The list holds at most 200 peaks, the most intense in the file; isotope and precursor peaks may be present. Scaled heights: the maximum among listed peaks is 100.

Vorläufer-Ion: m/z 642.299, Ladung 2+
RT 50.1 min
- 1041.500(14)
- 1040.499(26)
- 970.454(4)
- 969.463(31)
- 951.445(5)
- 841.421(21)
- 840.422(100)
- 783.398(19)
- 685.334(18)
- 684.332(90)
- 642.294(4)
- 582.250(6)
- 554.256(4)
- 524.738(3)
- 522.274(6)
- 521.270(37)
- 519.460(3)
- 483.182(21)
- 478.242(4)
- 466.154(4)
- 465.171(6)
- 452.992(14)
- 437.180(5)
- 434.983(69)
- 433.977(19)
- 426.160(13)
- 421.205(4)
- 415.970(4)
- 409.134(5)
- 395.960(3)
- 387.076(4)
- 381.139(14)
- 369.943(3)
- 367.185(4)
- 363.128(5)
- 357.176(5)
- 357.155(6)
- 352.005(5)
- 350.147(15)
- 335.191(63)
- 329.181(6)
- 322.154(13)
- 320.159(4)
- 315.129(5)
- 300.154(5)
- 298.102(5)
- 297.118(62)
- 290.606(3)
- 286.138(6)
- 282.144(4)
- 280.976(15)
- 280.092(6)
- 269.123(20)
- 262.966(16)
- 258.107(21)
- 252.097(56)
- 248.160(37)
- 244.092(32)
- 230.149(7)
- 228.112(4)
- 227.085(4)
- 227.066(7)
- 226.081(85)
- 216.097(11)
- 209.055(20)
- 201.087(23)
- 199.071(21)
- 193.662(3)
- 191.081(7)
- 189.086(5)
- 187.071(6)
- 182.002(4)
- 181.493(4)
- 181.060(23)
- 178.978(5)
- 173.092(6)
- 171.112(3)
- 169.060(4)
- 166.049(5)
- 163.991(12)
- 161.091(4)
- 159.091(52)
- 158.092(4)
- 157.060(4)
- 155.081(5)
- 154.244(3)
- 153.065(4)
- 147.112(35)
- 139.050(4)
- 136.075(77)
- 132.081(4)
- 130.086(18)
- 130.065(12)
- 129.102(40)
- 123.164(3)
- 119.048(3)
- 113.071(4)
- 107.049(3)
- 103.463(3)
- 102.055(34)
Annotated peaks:
a1	102.055
y1-H2O	129.102
y1-NH3	130.086
Imm-Y	136.075
y1	147.112
Imm-W	159.091
ST-CO internal	161.091
EG-H2O internal	169.060
AE-CO internal	173.092
EG internal	187.071
ST internal	189.086
AE internal	201.087
a2	216.097
b2-H2O	226.081
b2-NH3	227.066
b2-H2O isotope	227.085
y2-H2O	230.149
b2	244.092
y2	248.160
AEG internal	258.107
EGV internal	286.138
b3-H2O	297.118
b3-NH3	298.102
b3	315.129
GVY internal	320.159
YW-CO internal	322.154
y3	335.191
YW internal	350.147
AEGV internal	357.176
b4-H2O	426.160
YWS internal	437.180
b5-H2O	483.182
y4	521.270
y4 isotope	522.274
b6-H2O	582.250
prec++	642.294
y5	684.332
y5 isotope	685.334
y6	783.398
y7	840.422
y7 isotope	841.421
y8-H2O	951.445
y8	969.463
y9	1040.499
y9 isotope	1041.500
ID: ENAEGVYWSTK 99%
Formula: C57H82N14O20
Matched intensity: 70%
Order taken from the database: E1-N2

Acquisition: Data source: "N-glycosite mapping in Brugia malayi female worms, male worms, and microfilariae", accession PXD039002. Source species: Brugia malayi. Conditions of this sample: material: whole worms; time: adult female; treatment: PNGase F deglycosylation in 18O water; extract: total tryptic peptides (no enrichment). The peptides result from digestion with trypsin. Instrument: Q Exactive (fragmentation by HCD).